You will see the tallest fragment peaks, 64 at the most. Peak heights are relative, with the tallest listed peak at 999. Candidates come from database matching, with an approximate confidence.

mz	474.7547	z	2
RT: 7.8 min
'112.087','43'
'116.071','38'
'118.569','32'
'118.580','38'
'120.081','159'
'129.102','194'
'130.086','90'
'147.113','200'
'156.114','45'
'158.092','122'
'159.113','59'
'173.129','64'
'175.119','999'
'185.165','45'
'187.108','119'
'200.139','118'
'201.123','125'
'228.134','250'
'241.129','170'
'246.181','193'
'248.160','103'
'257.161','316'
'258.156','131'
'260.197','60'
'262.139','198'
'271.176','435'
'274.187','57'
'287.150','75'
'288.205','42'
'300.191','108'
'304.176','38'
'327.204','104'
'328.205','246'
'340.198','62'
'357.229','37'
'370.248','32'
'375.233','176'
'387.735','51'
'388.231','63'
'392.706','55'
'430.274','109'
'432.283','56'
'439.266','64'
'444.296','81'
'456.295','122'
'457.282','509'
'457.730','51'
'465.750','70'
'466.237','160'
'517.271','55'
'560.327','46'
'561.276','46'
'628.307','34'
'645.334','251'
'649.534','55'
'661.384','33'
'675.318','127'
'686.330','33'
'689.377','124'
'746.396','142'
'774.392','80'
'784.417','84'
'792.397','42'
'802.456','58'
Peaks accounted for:
y1	175.119
y2	274.187
y3	388.231
y4	517.271
y5	645.334
b2	304.176
b4	561.276
b5	675.318
b6	774.392
y1-NH3	158.092
y2-NH3	257.161
y5-NH3	628.307
y6-NH3++	392.706
b2-NH3	287.150
a6	746.396
precursor-H2O++	465.750
precursor-NH3++	466.237
immonium R-NH3	112.087
immonium F	120.081
Shortlist:
1. FRQENVR	0.99
Calculated monoisotopic mass: 947.4937 Da | Intensity explained: 36% | Cleavages seen: 5 of 6 | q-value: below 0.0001 | Order not fixed by the main ion series: F1-R2

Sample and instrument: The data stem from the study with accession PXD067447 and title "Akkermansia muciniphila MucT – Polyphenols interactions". Taxon: Akkermansia muciniphila ATCC BAA-835. Sample conditions: strain: MucT (ATCC BAA-835); material: cells; medium: basal medium; treatment: vehicle control; time: 12 h. Proteins were proteolysed with trypsin. Spectra were recorded on Orbitrap Exploris 480 using HCD fragmentation.